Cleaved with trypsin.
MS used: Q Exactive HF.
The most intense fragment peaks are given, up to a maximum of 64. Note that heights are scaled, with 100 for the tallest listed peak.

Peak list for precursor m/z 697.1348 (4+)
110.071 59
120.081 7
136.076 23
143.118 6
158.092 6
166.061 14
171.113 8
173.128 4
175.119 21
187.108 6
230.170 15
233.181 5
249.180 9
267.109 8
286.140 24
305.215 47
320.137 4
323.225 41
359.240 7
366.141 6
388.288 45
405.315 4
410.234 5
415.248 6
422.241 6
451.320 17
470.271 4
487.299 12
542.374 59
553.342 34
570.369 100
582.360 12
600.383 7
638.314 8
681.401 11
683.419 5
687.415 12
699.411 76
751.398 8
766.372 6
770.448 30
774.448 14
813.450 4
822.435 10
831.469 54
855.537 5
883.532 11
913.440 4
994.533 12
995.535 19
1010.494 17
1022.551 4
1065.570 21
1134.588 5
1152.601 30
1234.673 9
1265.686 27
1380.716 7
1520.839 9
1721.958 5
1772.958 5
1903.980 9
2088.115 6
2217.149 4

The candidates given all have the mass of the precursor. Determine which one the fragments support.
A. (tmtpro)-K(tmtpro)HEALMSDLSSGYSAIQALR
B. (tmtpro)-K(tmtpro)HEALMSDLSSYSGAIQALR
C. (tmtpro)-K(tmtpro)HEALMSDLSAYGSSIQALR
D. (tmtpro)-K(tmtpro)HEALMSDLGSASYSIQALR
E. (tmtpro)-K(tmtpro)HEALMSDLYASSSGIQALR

C: (tmtpro)-K(tmtpro)HEALMSDLSAYGSSIQALR.

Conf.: confident, 99%
Annotated peaks: 110.071 -> imm H | 136.076 -> imm Y | 158.092 -> y1-NH3 | 175.119 -> y1 | 305.215 -> tag ion | 359.240 -> y3 | 470.271 -> y4-NH3 | 487.299 -> y4 | 600.383 -> y5 | 687.415 -> y6 | 774.448 -> y7 | 831.469 -> y8 | 994.533 -> y9 | 1065.570 -> y10 | 1134.588 -> y11-H2O | 1152.601 -> y11 | 1265.686 -> y12 | 1380.716 -> y13 | 1520.839 -> b8